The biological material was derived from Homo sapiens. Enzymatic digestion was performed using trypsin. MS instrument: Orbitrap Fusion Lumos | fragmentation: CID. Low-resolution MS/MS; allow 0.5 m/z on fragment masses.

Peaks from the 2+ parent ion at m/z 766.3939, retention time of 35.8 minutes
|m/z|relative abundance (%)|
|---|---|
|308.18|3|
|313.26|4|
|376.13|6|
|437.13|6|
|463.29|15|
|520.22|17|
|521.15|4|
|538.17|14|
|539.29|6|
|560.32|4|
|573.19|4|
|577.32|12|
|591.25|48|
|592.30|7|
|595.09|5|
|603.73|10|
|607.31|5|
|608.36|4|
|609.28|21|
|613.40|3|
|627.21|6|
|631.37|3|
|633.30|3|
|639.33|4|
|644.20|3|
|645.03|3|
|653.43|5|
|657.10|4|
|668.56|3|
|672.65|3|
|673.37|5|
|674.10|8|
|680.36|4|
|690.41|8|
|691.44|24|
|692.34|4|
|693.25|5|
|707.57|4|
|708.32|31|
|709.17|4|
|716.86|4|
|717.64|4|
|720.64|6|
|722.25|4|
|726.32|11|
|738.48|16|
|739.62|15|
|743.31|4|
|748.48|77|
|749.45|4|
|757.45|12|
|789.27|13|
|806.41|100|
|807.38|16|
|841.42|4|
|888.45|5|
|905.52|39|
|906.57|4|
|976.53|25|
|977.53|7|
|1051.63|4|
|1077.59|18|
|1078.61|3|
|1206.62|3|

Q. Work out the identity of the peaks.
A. 308.18 b3-H2O, 376.13 y1, 437.13 b4-H2O, 463.29 y2, 538.17 b5-H2O, 560.32 y3-NH3, 577.32 y3, 603.73 y9++, 609.28 b6-H2O, 627.21 b6, 653.43 y10++, 673.37 y4-H2O, 691.44 y4, 692.34 y4 13C, 708.32 b7-H2O, 709.17 b7-H2O 13C, 726.32 b7, 757.45 prec-H2O++, 806.41 y5, 807.38 y5 13C, 841.42 b8, 888.45 y6-NH3, 905.52 y6, 906.57 y6 13C, 976.53 y7, 977.53 y7 13C, 1077.59 y8, 1078.61 y8 13C, 1206.62 y9

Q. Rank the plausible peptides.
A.
1) EPVETAVDNNSK[TMT6plex]: firm, 99%

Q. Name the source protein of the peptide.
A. Anamorsin (CIAPIN1, Q6FI81), residues 97 to 108.

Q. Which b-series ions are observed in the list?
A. b6, b7 and b8.

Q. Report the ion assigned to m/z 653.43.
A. The identity of the m/z 653.43 peak is y10++: the last 10 residues (VETAVDNNSK), charge 2+.